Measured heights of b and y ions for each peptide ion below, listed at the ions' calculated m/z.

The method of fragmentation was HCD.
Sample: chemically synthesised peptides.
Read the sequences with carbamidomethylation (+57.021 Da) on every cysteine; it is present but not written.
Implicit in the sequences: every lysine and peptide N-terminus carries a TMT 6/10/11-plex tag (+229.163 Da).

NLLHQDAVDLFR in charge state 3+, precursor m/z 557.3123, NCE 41
175.119/29 (y1),
322.187/6 (y2),
344.213/55 (b1),
354.224/7 (b4^2),
418.253/7 (b5^2),
435.271/40 (y3),
457.297/100 (b2),
475.766/17 (b6^2),
511.285/4 (b7^2),
550.298/14 (y4),
570.381/82 (b3),
618.333/3 (b9^2),
649.367/8 (y5),
707.440/8 (b4),
720.404/25 (y6),
835.431/17 (y7),
963.489/9 (y8),
1100.548/2 (y9)

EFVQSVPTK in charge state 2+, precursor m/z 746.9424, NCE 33
359.213/28 (b1),
376.276/24 (y1),
506.281/25 (b2),
574.376/100 (y3),
605.350/29 (b3),
673.445/10 (y4),
733.408/23 (b4),
760.477/18 (y5),
820.440/26 (b5),
888.535/18 (y6),
919.509/28 (b6),
987.604/9 (y7),
1134.672/9 (y8)

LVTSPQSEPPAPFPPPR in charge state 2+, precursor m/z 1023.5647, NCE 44
175.119/18 (y1),
272.172/9 (y2),
343.254/100 (b1),
369.224/13 (y3),
442.323/48 (b2),
466.277/44 (y4),
543.370/27 (b3),
630.402/24 (b4),
660.341/6 (y12^2),
710.398/12 (y6),
781.436/3 (y7),
855.514/5 (b6),
878.488/6 (y8),
942.546/4 (b7),
975.541/64 (y9),
1071.588/9 (b8),
1191.616/2 (y11),
1416.727/7 (y13),
1503.759/4 (y14),
1604.807/2 (y15)

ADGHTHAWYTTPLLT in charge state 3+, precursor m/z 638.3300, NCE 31
120.066/19 (y1),
233.150/42 (y2),
305.661/3 (b4^2),
416.234/10 (b2),
424.714/22 (b6^2),
443.286/19 (y4),
460.233/66 (b7^2),
553.272/80 (b8^2),
610.315/12 (b4),
634.804/100 (b9^2),
685.328/37 (b10^2),
711.362/14 (b5),
735.852/71 (b11^2),
784.378/15 (b12^2),
840.920/69 (b13^2),
848.421/10 (b6),
919.458/15 (b7),
1105.538/5 (b8),
1268.601/3 (b9)

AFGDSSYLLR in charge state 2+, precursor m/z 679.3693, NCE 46
175.119/100 (y1),
288.203/12 (y2),
301.207/45 (b1),
401.287/7 (y3),
448.276/17 (b2),
505.297/15 (b3),
564.350/7 (y4),
620.324/62 (b4),
651.382/5 (y5),
707.356/32 (b5),
738.414/45 (y6),
794.388/52 (b6),
853.441/2 (y7),
910.463/4 (y8),
957.452/13 (b7),
1057.531/6 (y9),
1070.536/2 (b8)

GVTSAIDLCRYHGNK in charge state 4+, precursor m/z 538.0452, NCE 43
287.192/29 (b1),
342.703/12 (y4^2),
376.276/60 (y1),
386.260/54 (b2),
424.235/4 (y5^2),
487.308/49 (b3),
490.319/17 (y2),
502.285/8 (y6^2),
547.340/60 (y3),
574.340/100 (b4),
582.301/25 (y7^2),
638.843/42 (y8^2),
645.377/66 (b5),
651.856/12 (b10^2),
684.399/15 (y4),
696.356/53 (y9^2),
752.898/9 (y10^2),
758.461/3 (b6),
788.417/5 (y11^2),
847.462/7 (y5),
873.488/11 (b7)

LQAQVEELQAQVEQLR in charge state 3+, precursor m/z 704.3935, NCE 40
175.119/31 (y1),
288.203/9 (y2),
343.254/28 (b1),
416.262/18 (y3),
471.313/45 (b2),
542.350/41 (b3),
545.304/26 (y4),
644.373/22 (y5),
670.409/100 (b4),
769.477/36 (b5),
772.431/25 (y6),
843.468/41 (y7),
898.520/30 (b6),
971.527/27 (y8),
1027.562/42 (b7),
1084.611/8 (y9),
1140.646/5 (b8),
1213.654/7 (y10),
1342.696/3 (y11)

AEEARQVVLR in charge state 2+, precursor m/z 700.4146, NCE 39
175.119/100 (y1),
288.203/6 (y2),
301.207/13 (b1),
387.271/5 (y3),
393.719/8 (b5^2),
421.272/16 (y7^2),
430.250/18 (b2),
457.748/6 (b6^2),
485.793/16 (y8^2),
507.283/8 (b7^2),
550.315/2 (y9^2),
556.817/20 (b8^2),
559.292/26 (b3),
613.359/28 (b9^2),
630.330/7 (b4),
786.431/5 (b5),
841.537/12 (y7),
970.579/5 (y8),
1013.558/3 (b7),
1099.622/3 (y9),
1112.626/6 (b8),
1225.710/20 (b9)

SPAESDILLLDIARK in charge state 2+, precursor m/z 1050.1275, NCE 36
317.202/91 (b1),
376.276/84 (y1),
485.292/13 (b3),
614.335/25 (b4),
642.434/19 (y9^2),
701.367/9 (b5),
716.498/100 (y4),
743.464/9 (y11^2),
816.394/62 (b6),
831.525/16 (y5),
843.504/5 (y13^2),
862.493/13 (b14^2),
892.030/55 (y14^2),
929.478/27 (b7),
944.609/25 (y6),
1042.562/27 (b8),
1057.693/19 (y7),
1155.646/18 (b9),
1170.777/17 (y8),
1268.730/11 (b10),
1283.861/55 (y9),
1383.757/33 (b11),
1398.888/13 (y10),
1485.920/19 (y11),
1614.963/6 (y12),
1783.053/33 (y14)

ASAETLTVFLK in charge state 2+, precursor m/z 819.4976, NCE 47
301.207/100 (b1),
376.276/82 (y1),
388.239/98 (b2),
459.276/58 (b3),
489.360/27 (y2),
588.319/95 (b4),
636.428/18 (y3),
689.367/64 (b5),
735.497/4 (y4),
802.451/22 (b6),
836.544/2 (y5),
903.498/12 (b7),
1002.567/2 (b8)

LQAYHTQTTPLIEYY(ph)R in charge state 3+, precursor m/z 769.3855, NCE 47
175.119/23 (y1),
343.254/32 (b1),
418.149/5 (y2),
421.740/10 (b5^2),
471.313/81 (b2),
472.264/7 (b6^2),
536.293/2 (b7^2),
542.350/100 (b3),
581.212/14 (y3),
705.413/70 (b4),
710.255/3 (y4),
823.339/10 (y5),
842.472/4 (b5),
936.423/5 (y6),
1033.475/10 (y7),
1235.571/2 (y9)